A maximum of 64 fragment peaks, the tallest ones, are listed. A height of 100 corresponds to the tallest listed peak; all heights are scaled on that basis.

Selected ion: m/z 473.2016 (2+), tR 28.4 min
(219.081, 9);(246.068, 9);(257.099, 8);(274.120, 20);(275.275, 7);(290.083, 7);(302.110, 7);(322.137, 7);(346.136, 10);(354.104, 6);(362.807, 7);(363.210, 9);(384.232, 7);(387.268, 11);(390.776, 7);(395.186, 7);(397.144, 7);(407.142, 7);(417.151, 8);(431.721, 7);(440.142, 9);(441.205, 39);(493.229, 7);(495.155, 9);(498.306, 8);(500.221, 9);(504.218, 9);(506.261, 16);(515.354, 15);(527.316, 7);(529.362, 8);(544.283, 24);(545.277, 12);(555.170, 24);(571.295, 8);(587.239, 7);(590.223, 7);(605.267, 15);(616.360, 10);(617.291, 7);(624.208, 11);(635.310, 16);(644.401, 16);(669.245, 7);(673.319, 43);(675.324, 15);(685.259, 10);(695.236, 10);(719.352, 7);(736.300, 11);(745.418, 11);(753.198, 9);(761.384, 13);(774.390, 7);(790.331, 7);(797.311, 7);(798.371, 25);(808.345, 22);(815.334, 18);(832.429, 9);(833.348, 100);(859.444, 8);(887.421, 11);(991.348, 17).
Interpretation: M(+15.99)YEDLMK (confidence 90%)
Mods: oxidation on M1 | Calculated monoisotopic mass: 944.3983 Da | Explained intensity: 16% | Bonds covered: 4 of 6 | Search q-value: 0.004 | Precursor neutral mass: 944.389 Da | Residues the ladder does not order: L5-K7
Assigned peaks:
(219.081, 9) = unassigned;(246.068, 9) = unassigned;(257.099, 8) = unassigned;(274.120, 20) = unassigned;(275.275, 7) = unassigned;(290.083, 7) = unassigned;(302.110, 7) = unassigned;(322.137, 7) = unassigned;(346.136, 10) = unassigned;(354.104, 6) = unassigned;(362.807, 7) = unassigned;(363.210, 9) = unassigned;(384.232, 7) = unassigned;(387.268, 11) = unassigned;(390.776, 7) = unassigned;(395.186, 7) = unassigned;(397.144, 7) = unassigned;(407.142, 7) = unassigned;(417.151, 8) = unassigned;(431.721, 7) = unassigned;(440.142, 9) = b3;(441.205, 39) = precursor-CH4SO²⁺;(493.229, 7) = unassigned;(495.155, 9) = unassigned;(498.306, 8) = unassigned;(500.221, 9) = unassigned;(504.218, 9) = unassigned;(506.261, 16) = y4;(515.354, 15) = unassigned;(527.316, 7) = unassigned;(529.362, 8) = unassigned;(544.283, 24) = unassigned;(545.277, 12) = unassigned;(555.170, 24) = b4;(571.295, 8) = unassigned;(587.239, 7) = unassigned;(590.223, 7) = unassigned;(605.267, 15) = unassigned;(616.360, 10) = unassigned;(617.291, 7) = y5-H2O;(624.208, 11) = unassigned;(635.310, 16) = y5;(644.401, 16) = unassigned;(669.245, 7) = unassigned;(673.319, 43) = unassigned;(675.324, 15) = unassigned;(685.259, 10) = unassigned;(695.236, 10) = unassigned;(719.352, 7) = unassigned;(736.300, 11) = unassigned;(745.418, 11) = unassigned;(753.198, 9) = unassigned;(761.384, 13) = unassigned;(774.390, 7) = unassigned;(790.331, 7) = unassigned;(797.311, 7) = unassigned;(798.371, 25) = y6;(808.345, 22) = unassigned;(815.334, 18) = unassigned;(832.429, 9) = unassigned;(833.348, 100) = unassigned;(859.444, 8) = unassigned;(887.421, 11) = unassigned;(991.348, 17) = unassigned.

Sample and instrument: Enzyme: trypsin. Run on timsTOF Pro.